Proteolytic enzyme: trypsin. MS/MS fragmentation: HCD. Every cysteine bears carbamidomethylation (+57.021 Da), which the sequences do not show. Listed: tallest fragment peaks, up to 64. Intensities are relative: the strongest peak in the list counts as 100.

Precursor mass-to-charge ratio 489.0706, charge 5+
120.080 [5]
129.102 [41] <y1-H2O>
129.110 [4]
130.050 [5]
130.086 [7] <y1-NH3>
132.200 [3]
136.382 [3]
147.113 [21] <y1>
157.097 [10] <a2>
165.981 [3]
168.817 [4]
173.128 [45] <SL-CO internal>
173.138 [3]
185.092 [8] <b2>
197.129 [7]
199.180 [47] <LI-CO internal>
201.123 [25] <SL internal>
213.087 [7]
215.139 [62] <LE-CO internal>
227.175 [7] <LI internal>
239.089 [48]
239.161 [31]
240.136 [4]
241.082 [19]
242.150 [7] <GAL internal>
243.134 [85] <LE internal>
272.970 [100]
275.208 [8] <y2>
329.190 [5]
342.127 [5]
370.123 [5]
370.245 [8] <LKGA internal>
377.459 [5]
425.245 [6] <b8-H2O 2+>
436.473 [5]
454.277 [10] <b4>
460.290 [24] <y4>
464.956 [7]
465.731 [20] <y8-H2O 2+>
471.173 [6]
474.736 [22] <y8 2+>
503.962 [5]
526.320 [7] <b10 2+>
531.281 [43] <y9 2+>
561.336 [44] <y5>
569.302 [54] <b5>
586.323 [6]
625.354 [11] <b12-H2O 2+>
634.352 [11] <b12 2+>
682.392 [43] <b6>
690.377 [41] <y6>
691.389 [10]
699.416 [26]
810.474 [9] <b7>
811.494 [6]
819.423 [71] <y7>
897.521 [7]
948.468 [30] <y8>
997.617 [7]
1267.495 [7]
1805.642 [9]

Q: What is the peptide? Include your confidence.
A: SPLRDLKGALESLIEEETGQKK, probability 99%

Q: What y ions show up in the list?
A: y1, y2, y4, y5, y6, y7, y8 and y9.

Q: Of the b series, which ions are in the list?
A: b2, b4, b5, b6, b7, b10 and b12.